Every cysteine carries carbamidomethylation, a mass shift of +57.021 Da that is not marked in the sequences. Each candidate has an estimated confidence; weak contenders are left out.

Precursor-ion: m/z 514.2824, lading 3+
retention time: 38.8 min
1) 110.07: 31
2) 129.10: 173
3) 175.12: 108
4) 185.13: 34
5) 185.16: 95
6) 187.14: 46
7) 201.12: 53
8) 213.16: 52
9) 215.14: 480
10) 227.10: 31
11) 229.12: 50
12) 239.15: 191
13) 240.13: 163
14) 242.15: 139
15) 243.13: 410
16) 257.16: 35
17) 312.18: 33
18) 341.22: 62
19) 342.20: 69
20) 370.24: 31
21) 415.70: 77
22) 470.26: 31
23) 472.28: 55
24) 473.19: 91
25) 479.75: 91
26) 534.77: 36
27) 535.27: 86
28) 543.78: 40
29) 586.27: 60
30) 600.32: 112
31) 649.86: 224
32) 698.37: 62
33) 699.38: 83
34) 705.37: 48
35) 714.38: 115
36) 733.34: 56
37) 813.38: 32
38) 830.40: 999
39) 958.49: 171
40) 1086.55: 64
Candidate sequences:
1. IEVLQKPFICHR(+0.98) 99%
Mods: citrullination on R12; Theoretical neutral mass: 1539.8232 Da; Error: +1.4 ppm; Explained intensity: 79%; Source protein: Peptidyl-prolyl cis-trans isomerase FKBP14 (FKBP14, Q9NWM8); Protein positions: 29-40; Protein's organism: Homo sapiens; Residues whose order the peaks leave open: C10-R12
Peaks accounted for:
| m/z | ion |
|---|---|
| 110.07 | H immonium |
| 185.16 | int(VL-CO) |
| 201.12 | int(EV-CO) |
| 213.16 | int(VL) |
| 215.14 | a2 |
| 229.12 | int(EV) |
| 242.15 | int(LQ) |
| 243.13 | b2 |
| 257.16 | int(QK) |
| 341.22 | int(VLQ) |
| 342.20 | b3 |
| 370.24 | int(LQK) |
| 415.70 | y6++ |
| 470.26 | int(EVLQ) |
| 473.19 | y3 |
| 479.75 | y7++ |
| 535.27 | y8-NH3++ |
| 543.78 | y8++ |
| 586.27 | y4 |
| 600.32 | y9++ |
| 649.86 | y10++ |
| 705.37 | y11-H2O++ |
| 714.38 | y11++ |
| 733.34 | y5 |
| 813.38 | y6-NH3 |
| 830.40 | y6 |
| 958.49 | y7 |
| 1086.55 | y8 |

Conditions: Origin (species): Homo sapiens. The proteins had been digested by trypsin. The fragments were produced by HCD.